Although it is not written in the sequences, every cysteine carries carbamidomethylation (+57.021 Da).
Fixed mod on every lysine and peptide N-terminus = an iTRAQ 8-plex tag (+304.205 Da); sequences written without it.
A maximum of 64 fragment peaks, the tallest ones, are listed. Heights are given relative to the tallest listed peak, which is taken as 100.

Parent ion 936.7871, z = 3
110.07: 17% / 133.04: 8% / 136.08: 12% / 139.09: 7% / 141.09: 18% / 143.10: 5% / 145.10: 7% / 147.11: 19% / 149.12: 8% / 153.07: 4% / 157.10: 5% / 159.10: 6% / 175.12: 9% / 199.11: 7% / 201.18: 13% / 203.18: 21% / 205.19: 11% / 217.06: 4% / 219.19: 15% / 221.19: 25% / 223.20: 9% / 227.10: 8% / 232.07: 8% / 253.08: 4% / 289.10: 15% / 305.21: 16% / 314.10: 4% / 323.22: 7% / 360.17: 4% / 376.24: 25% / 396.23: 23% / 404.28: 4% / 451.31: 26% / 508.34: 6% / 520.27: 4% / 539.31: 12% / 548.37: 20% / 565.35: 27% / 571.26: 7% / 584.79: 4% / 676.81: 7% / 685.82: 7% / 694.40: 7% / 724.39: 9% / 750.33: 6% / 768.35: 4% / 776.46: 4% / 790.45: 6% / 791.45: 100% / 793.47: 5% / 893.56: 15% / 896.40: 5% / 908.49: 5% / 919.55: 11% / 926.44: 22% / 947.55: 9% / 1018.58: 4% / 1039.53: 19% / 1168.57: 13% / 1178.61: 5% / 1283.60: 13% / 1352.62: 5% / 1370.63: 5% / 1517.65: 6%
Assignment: AYGQSDIEDSM[+15.9949]ICAGVPEGGK [0.99]
PTMs: oxidation on M11; Formula: C104[13C]14H190N30[15N]2O42S2; Error: -6.1 ppm; Intensity explained: 53%; Backbone bonds with an ion: 17 of 20; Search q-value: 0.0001; Neutral mass: 2807.339 Da; Cleavage: one end was not made by the enzyme
Assignments:
| m/z | ion |
|---|---|
| 791.45 | y5 |
| 565.35 | y3 |
| 451.31 | y1 |
| 376.24 | b1 |
| 396.23 | y5(2+) |
| 926.44 | b6 |
| 1039.53 | b7 |
| 289.10 | internal CAG |
| 1168.57 | b8 |
| 1283.60 | b9 |
| 539.31 | b2 |
| 136.08 | imm(Y) |
| 947.55 | y7 |
| 724.39 | b4 |
| 133.04 | imm(C(cam)) |
| 227.10 | internal PE |
| 232.07 | internal CA |
| 199.11 | internal PE-CO |
| 694.40 | y4 |
| 508.34 | y2 |
| 1517.65 | b11 |
| 157.10 | internal GV |
| 1352.62 | b10-H2O |
| 1370.63 | b10 |
| 1178.61 | y9 |
| 1018.58 | y8 |

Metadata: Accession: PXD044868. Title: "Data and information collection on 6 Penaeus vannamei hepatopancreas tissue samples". Source species: Penaeus vannamei. Experimental condition: material: hepatopancreas; treatment: white spot syndrome virus infection; time: 12 h post infection. The proteins were cleaved with trypsin. What were the spectra measured on? Q Exactive HF.